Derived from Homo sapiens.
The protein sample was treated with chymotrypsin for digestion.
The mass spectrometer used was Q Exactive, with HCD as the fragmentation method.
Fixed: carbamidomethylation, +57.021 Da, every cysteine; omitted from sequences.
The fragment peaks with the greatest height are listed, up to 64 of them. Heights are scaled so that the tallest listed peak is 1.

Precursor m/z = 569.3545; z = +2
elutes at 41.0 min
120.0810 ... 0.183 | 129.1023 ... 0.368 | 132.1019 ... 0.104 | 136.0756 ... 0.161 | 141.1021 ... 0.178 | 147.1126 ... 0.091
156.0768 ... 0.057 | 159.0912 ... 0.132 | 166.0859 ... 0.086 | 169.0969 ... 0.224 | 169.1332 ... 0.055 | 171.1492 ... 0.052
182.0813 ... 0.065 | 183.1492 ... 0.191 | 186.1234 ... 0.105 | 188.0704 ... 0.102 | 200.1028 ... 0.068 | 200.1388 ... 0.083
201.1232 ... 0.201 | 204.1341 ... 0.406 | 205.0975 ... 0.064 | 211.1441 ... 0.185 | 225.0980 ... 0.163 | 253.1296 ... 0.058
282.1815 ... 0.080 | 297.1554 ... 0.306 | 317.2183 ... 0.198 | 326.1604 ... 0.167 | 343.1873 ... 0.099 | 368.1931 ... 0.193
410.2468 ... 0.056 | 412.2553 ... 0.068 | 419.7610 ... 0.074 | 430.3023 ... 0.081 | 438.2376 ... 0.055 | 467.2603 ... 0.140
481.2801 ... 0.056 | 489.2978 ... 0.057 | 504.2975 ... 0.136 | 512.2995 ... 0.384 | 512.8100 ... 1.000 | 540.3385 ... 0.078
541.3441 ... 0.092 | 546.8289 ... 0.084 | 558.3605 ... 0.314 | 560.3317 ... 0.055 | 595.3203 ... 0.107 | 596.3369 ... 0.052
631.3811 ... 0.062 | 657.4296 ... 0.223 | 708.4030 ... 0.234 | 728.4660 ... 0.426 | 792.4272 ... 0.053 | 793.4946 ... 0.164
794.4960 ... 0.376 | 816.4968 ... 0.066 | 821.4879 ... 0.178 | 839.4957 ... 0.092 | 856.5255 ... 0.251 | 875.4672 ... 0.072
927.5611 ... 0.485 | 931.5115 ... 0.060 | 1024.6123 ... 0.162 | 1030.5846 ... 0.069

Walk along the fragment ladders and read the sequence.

The precursor appears at m/z 569.3545 with charge 2+; its neutral mass is 1136.694 Da.

y ladder, read from the C-terminal end, beginning with water plus a proton (19.018):
y1 147.1126: +128.0948 = K
y2 204.1341: +57.0215 = G
y3 317.2183: +113.0842 = L/I
y4 430.3023: +113.0840 = L/I
y 558.3605: +128.0582 = possibly Q, or A + G
y 657.4296: +99.0691 = V
y 728.4660: +71.0364 = A
y 856.5255: +128.0595 = Q
y 927.5611: +71.0356 = A
y 1024.6123: +97.0512 = P
From the final y ion to the full peptide (MH+): 113.09 = L/I

The b-ion series, read from the N-terminus, with a start of 1.007 (one proton):
b2 211.1441: +210.1368 = possibly L/I + P
b3 282.1815: +71.0374 = A
b5 481.2801: +199.0986 = possibly A + Q
b 708.4030: +227.1229 = possibly A + R, or L/I + N, or Q + V
b 821.4879: +113.0849 = L/I
From the final b ion to the whole peptide (MH+ minus water): 298.20 = a gap of unknown composition

The steps fix LPAQAV<128.0582>LLGK, where a mass stands for residues that they leave open. Leu and Ile weigh the same, so both are written L.

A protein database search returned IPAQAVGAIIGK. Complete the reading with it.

- GA: calculated 128.059, observed 128.0582
Calculated mass 1136.692 Da; observed 1136.694 Da.

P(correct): 99%
Ions assigned: 512.8100 [y11²⁺]; 927.5611 [y10]; 728.4660 [y8]; 204.1341 [y2]; 129.1023 [y1-H2O]; 558.3605 [y6]; 297.1554 [int(PAQ)]; 856.5255 [y9]; 708.4030 [b8]; 169.0969 [int(PA)]; 657.4296 [y7]; 317.2183 [y3]; 368.1931 [int(PAQA)]; 183.1492 [a2]; 211.1441 [b2]; 821.4879 [b9]; 141.1021 [int(PA-CO)]; 793.4946 [a9]; 1024.6123 [y11]; 467.2603 [int(PAQAV)]; 504.2975 [y11-NH3²⁺]; 186.1234 [y2-H2O]; 839.4957 [y9-NH3]; 147.1126 [y1]; 430.3023 [y4]; 282.1815 [b3]; 200.1028 [int(AQ)]; 481.2801 [b5]